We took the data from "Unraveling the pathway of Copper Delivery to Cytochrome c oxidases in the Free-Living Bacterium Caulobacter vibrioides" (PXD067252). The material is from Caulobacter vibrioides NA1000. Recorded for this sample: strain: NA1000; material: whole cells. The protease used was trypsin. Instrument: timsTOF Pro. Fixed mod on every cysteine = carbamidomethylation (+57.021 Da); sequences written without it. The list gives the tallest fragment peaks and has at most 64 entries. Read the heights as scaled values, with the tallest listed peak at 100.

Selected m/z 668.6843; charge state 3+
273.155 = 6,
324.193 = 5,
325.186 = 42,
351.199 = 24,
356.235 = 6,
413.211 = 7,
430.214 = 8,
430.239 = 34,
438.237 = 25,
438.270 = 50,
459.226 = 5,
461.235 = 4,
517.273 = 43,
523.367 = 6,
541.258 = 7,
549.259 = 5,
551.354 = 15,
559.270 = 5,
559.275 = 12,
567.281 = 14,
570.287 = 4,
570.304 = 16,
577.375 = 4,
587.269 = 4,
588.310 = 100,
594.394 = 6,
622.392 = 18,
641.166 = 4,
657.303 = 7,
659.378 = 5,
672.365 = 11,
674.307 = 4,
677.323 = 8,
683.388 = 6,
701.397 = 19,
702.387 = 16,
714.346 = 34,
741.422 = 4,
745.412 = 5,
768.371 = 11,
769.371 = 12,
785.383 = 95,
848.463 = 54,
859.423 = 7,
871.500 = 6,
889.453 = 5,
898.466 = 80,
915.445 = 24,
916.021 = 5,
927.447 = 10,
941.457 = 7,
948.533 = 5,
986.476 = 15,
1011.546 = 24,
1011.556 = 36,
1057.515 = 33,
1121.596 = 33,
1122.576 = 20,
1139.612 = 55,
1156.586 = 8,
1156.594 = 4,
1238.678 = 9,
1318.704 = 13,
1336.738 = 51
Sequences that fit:
1. VASTAEDIAGAAVFLASPASR (prob. 0.99)
Modified residues: none
Calculated mass: 2003.0324 Da
Matched intensity: 34%
Bonds covered: 10 of 20
Species: Caulobacter vibrioides
Fragment assignments:
588.310 → y6
848.463 → y8
517.273 → y5
430.239 → y4
1057.515 → b12
915.445 → b10
351.199 → y7++
701.397 → y7
570.304 → y6-H2O
986.476 → b11
769.371 → b8-H2O
1156.586 → b13
413.211 → y4-NH3
541.258 → b6-H2O
683.388 → y7-H2O
559.270 → b6
674.307 → b7